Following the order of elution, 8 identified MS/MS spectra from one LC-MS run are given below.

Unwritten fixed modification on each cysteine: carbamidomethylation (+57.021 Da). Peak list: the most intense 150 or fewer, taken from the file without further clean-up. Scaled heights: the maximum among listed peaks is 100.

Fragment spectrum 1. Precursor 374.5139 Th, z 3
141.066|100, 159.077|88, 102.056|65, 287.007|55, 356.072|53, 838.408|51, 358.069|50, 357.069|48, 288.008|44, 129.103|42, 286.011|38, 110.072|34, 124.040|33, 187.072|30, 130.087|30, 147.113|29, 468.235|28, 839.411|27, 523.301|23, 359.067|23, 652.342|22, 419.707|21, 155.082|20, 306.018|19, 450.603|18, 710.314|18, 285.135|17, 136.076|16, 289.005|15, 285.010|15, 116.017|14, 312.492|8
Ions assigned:
147.113 → y(1) +K
523.301 → y(4) +GRY
652.342 → y(5) +E
838.408 → y(7) +GE
419.707 → y(7)(2+)
468.235 → y(8)(2+) +P
312.492 → y(8)(3+)
187.072 → b(2) +GE
129.103 → y(1)-18
130.087 → y(1)-17
159.077 → a(2)
102.056 → immonium E
136.076 → immonium Y
839.411 → y(7)+i
Candidate: GEPGEEGRYK (prob. 99%)
Formula: C47H72N14O18; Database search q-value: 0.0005; Order taken from the database: G1-E2, G4-E5, G7-Y9

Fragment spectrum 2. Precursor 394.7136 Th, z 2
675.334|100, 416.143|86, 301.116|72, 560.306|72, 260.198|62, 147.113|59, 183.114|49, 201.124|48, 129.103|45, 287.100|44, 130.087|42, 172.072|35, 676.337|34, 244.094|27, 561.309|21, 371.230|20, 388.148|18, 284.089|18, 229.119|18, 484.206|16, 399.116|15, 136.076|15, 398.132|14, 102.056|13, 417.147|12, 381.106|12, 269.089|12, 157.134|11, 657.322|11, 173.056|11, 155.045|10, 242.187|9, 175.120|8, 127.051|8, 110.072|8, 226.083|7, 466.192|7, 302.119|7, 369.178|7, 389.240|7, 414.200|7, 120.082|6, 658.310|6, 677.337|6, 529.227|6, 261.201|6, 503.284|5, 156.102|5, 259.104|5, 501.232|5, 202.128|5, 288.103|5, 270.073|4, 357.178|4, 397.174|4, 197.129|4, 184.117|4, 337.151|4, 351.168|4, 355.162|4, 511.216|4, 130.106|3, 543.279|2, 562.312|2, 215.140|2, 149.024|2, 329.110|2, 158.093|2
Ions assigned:
147.113 → y(1) +K
260.198 → y(2) +I
389.240 → y(3) +E
503.284 → y(4) +N
560.306 → y(5) +G
675.334 → y(6) +D
229.119 → b(2) +LD
529.227 → b(5) +GNE
129.103 → y(1)-18
130.087 → y(1)-17
242.187 → y(2)-18
371.230 → y(3)-18
543.279 → y(5)-17
657.322 → y(6)-18
658.310 → y(6)-17
511.216 → b(5)-18
201.124 → a(2)
501.232 → a(5)
172.072 → internal-GN
173.056 → internal-DG
226.083 → internal-NE-18
244.094 → internal-NE
287.100 → internal-DGN
301.116 → internal-GNE
357.178 → internal-NEI
414.200 → internal-GNEI
416.143 → internal-DGNE
102.056 → immonium E
130.106 → y(1)-18+i
202.128 → a(2)+i
261.201 → y(2)+i
288.103 → internal-DGN+i
302.119 → internal-GNE+i
417.147 → internal-DGNE+i
561.309 → y(5)+i
562.312 → y(5)+2i
676.337 → y(6)+i
677.337 → y(6)+2i
Candidate: LDGNEIK (prob. 99%)
Formula: C33H57N9O13; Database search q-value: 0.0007; Order taken from the database: none

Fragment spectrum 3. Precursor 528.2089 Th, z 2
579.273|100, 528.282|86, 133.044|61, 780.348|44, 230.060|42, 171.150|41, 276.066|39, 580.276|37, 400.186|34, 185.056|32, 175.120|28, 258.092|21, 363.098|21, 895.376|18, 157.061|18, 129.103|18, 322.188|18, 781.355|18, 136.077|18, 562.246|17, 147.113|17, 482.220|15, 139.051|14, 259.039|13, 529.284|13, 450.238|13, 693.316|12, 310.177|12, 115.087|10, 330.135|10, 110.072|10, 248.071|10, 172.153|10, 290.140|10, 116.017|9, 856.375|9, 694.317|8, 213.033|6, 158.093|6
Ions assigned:
175.120 → y(1) +R
322.188 → y(2) +F
482.220 → y(3) +C
579.273 → y(4) +P
290.140 → y(4)(2+)
693.316 → y(5) +N
780.348 → y(6) +S
895.376 → y(7) +D
276.066 → b(2) +CD
363.098 → b(3) +S
158.093 → y(1)-17
562.246 → y(4)-17
133.044 → a(1)
248.071 → a(2)
258.092 → internal-PC
580.276 → y(4)+i
694.317 → y(5)+i
781.355 → y(6)+i
Candidate: CDSNPCFR (prob. 99%)
Formula: C41H62N14O15S2; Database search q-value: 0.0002; Order taken from the database: none

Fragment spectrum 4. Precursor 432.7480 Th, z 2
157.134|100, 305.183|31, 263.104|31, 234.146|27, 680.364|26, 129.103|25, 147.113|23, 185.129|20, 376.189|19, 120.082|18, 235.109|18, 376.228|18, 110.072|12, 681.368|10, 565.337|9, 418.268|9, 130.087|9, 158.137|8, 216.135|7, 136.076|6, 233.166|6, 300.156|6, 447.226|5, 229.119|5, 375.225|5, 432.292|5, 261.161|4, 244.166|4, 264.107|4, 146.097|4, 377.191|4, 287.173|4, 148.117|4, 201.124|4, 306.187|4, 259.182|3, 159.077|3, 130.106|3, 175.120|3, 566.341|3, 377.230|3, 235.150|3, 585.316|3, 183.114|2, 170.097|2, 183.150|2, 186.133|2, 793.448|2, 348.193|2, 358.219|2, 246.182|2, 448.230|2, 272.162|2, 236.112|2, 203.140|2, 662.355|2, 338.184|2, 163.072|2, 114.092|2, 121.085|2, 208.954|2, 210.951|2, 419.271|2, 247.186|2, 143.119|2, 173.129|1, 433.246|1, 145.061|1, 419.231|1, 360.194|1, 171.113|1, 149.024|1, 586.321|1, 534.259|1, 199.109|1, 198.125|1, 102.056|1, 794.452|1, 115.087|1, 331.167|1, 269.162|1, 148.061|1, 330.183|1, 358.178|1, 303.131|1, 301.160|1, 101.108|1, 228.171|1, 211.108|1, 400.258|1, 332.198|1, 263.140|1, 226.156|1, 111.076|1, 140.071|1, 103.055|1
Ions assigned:
147.113 → y(1) +K
234.146 → y(2) +S
305.183 → y(3) +A
418.268 → y(4) +I
565.337 → y(5) +F
680.364 → y(6) +D
793.448 → y(7) +L
185.129 → b(2) +AL
300.156 → b(3) +D
447.226 → b(4) +F
129.103 → y(1)-18
130.087 → y(1)-17
216.135 → y(2)-18
287.173 → y(3)-18
400.258 → y(4)-18
201.124 → y(4)-17(2+)
662.355 → y(6)-18
157.134 → a(2)
272.162 → a(3)
419.231 → a(4)
159.077 → internal-AS
229.119 → internal-LD
233.166 → internal-FI-28
235.109 → internal-DF-28
261.161 → internal-FI
263.104 → internal-DF
332.198 → internal-FIA
376.189 → internal-LDF
101.108 → immonium K
120.082 → immonium F
121.085 → immonium F+i
130.106 → y(1)-18+i
148.117 → y(1)+i
158.137 → a(2)+i
186.133 → b(2)+i
235.150 → y(2)+i
236.112 → internal-DF-28+i
264.107 → internal-DF+i
301.160 → b(3)+i
306.187 → y(3)+i
377.191 → internal-LDF+i
419.271 → y(4)+i
448.230 → b(4)+i
566.341 → y(5)+i
681.368 → y(6)+i
794.452 → y(7)+i
Candidate: ALDFIASK (prob. 99%)
Formula: C40H65N9O12; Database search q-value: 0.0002; Order taken from the database: none

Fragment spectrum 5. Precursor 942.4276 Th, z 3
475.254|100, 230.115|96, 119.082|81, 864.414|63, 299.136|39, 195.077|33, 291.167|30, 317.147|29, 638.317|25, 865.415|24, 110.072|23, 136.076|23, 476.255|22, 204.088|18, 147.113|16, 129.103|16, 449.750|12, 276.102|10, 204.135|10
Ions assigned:
147.113 → y(1) +K
204.135 → y(2) +G
291.167 → y(3) +S
475.254 → y(5) +PS
638.317 → y(6) +Y
864.414 → y(8) +PE
230.115 → b(2) +TQ
317.147 → b(3) +S
129.103 → y(1)-18
299.136 → b(3)-18
276.102 → internal-SMG
110.072 → immonium H
136.076 → immonium Y
476.255 → y(5)+i
865.415 → y(8)+i
Candidate: TQSMGLGSDGFTDSHHFGVPEYPSSGK (prob. 90%)
Formula: C122H177N33O43S; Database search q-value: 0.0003; Order taken from the database: T1-Q2, M4-V19, P20-E21, P23-S24

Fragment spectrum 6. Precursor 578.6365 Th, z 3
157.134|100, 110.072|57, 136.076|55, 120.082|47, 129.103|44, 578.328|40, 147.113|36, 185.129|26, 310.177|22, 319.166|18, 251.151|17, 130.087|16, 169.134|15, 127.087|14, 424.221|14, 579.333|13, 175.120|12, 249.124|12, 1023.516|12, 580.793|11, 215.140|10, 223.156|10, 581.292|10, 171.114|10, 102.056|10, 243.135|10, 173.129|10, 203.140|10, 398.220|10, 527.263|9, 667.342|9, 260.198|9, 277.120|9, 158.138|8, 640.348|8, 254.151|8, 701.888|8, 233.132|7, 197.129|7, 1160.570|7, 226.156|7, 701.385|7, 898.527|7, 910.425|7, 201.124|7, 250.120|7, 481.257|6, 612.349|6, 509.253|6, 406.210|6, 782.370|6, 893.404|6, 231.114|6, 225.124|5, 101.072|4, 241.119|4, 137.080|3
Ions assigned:
147.113 → y(1) +K
310.177 → y(2) +Y
424.221 → y(3) +N
667.342 → y(6) +GSV
782.370 → y(7) +D
910.425 → y(8) +Q
1023.516 → y(9) +L
1160.570 → y(10) +H
580.793 → y(10)(2+)
185.129 → b(2) +AL
129.103 → y(1)-18
130.087 → y(1)-17
406.210 → y(3)-18
893.404 → y(8)-17
157.134 → a(2)
215.140 → internal-LE-28
223.156 → internal-LH-28
225.124 → internal-LE-18
243.135 → internal-LE
249.124 → internal-EF-28
251.151 → internal-LH
277.120 → internal-EF
398.220 → internal-FLH
527.263 → internal-EFLH
101.072 → immonium Q
102.056 → immonium E
110.072 → immonium H
120.082 → immonium F
136.076 → immonium Y
137.080 → immonium Y+i
158.138 → a(2)+i
581.292 → y(10)(2+)+i
Candidate: ALEFLHLQDGSVNYK (prob. 99%)
Formula: C79H120N20O24; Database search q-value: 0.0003; Order taken from the database: A1-L2, E3-L5, G10-V12

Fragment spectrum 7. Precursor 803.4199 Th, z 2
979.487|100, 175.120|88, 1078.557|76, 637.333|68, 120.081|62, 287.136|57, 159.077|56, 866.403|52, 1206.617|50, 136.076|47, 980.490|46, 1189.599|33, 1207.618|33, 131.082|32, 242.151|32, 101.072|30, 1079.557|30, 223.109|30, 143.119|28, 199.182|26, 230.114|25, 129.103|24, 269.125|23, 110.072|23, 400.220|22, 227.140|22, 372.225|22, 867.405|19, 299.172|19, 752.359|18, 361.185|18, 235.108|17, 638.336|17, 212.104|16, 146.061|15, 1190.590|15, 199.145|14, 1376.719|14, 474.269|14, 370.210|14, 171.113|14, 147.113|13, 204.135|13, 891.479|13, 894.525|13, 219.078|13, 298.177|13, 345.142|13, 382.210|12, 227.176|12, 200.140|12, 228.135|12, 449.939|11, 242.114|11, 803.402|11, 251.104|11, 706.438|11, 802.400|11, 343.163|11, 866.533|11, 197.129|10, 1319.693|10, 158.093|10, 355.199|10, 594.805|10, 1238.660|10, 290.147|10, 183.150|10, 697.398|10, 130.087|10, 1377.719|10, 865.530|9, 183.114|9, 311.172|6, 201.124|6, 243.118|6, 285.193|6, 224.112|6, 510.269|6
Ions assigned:
175.120 → y(1) +R
290.147 → y(2) +D
361.185 → y(3) +A
474.269 → y(4) +L
637.333 → y(5) +Y
752.359 → y(6) +D
866.403 → y(7) +N
979.487 → y(8) +L
1078.557 → y(9) +V
1206.617 → y(10) +Q
1319.693 → y(11) +L
1376.719 → y(12) +G
159.077 → b(2) +SA
230.114 → b(3) +A
287.136 → b(4) +G
400.220 → b(5) +L
158.093 → y(1)-17
1189.599 → y(10)-17
594.805 → y(10)-18(2+)
212.104 → b(3)-18
269.125 → b(4)-18
382.210 → b(5)-18
510.269 → b(6)-18
131.082 → a(2)
372.225 → a(5)
143.119 → internal-GL-28
171.113 → internal-GL
200.140 → internal-QV-28
228.135 → internal-QV
242.151 → internal-LQ
299.172 → internal-GLQ
343.163 → internal-LND
370.210 → internal-AGLQ
101.072 → immonium Q
136.076 → immonium Y
638.336 → y(5)+i
867.405 → y(7)+i
980.490 → y(8)+i
1079.557 → y(9)+i
1207.618 → y(10)+i
1377.719 → y(12)+i
Candidate: SAAGLQVLNDYLADR (prob. 99%)
Formula: C69H112N20O24; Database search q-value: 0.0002; Order taken from the database: S1-A2

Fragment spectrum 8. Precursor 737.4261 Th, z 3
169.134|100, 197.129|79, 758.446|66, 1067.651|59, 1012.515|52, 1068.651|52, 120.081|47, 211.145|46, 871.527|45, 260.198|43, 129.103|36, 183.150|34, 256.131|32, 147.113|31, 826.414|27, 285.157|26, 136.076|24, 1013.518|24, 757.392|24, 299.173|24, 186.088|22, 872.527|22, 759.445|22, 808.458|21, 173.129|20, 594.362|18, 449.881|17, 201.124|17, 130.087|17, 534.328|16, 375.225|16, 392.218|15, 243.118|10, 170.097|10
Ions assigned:
147.113 → y(1) +K
260.198 → y(2) +L
375.225 → y(3) +D
758.446 → y(7)
871.527 → y(8) +I
1067.651 → y(10) +PV
534.328 → y(10)(2+)
211.145 → b(2) +IP
757.392 → b(7)
129.103 → y(1)-18
130.087 → y(1)-17
826.414 → b(8)-18
1012.515 → b(10)-18
183.150 → a(2)
169.134 → internal-PV-28
173.129 → internal-SL-28
186.088 → internal-GQ
197.129 → internal-PV
201.124 → internal-SL
285.157 → internal-GQV
299.173 → internal-IGQ
594.362 → internal-PVIGQV
759.445 → y(7)+i
872.527 → y(8)+i
1013.518 → b(10)-18+i
1068.651 → y(10)+i
Candidate: IPITCTASVSLPVIGQVVDLK (prob. 90%)
Formula: C99H172N24O30S; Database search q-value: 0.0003; Order taken from the database: I1-P2, I3-A7, S8-L11, P12-V13, G15-V18

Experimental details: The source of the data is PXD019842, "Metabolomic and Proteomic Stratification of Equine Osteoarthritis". Origin (species): Equus caballus. Recorded for this sample: material: synovial fluid; extract: ProteoMiner depleted. Enzyme: trypsin. MS/MS acquired on Q Exactive.